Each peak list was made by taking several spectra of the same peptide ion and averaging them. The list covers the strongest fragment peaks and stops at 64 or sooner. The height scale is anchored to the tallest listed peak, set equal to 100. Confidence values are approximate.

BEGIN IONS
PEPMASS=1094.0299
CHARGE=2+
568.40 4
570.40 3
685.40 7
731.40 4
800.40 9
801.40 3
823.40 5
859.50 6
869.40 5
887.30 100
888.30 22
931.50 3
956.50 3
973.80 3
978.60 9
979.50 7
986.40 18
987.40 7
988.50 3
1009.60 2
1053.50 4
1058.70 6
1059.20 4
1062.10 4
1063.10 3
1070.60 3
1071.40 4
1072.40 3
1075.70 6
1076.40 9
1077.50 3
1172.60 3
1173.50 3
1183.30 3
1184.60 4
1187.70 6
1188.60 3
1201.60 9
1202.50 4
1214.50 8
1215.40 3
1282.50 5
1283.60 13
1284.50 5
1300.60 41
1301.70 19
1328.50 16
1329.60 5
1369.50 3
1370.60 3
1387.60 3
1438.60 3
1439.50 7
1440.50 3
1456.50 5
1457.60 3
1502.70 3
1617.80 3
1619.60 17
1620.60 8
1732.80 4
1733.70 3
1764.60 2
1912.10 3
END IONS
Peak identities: b5 at 568.40, b6 at 731.40, y6 at 800.40, y6 isotope at 801.40, b7 at 859.50, y7 at 887.30, y7 isotope at 888.30, y15^2+ at 931.50, b8-NH3 at 956.50, y8 at 986.40, y8 isotope at 987.40, b9-H2O at 1070.60, b9-NH3 at 1071.40, b9-NH3 isotope at 1072.40, b10-NH3 at 1184.60, b10 at 1201.60, b10 isotope at 1202.50, y10 at 1214.50, y10 isotope at 1215.40, b11-NH3 at 1283.60, b11-NH3 isotope at 1284.50, b11 at 1300.60, b11 isotope at 1301.70, y11 at 1328.50, y11 isotope at 1329.60, b12-NH3 at 1370.60, b12 at 1387.60, y12-H2O at 1438.60, y12-NH3 at 1439.50, y12-NH3 isotope at 1440.50, y12 at 1456.50, y12 isotope at 1457.60, b13 at 1502.70, b14 at 1617.80, y13 at 1619.60, y13 isotope at 1620.60, y14 at 1732.80, y14 isotope at 1733.70
Suggested sequence: VLLEIYQNDLVSDDM[+15.9949]FEK [secure]
Modifications: oxidation on M15
Formula: C97H151N21O34S
Calculated mass: 2186.0453 Da
Share of listed intensity explained: 78%
Bond coverage: 11 of 17
Source protein: Probable eukaryotic translation initiation factor 5 (tif5, Q09689)
Protein positions: 328-345
Stretches of unproven order: V1-L3, D9-L10, M15-K18

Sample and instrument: Species sampled: Schizosaccharomyces pombe. Fragmentation = CID. Fragment masses are of low resolution, good to about 0.5 m/z.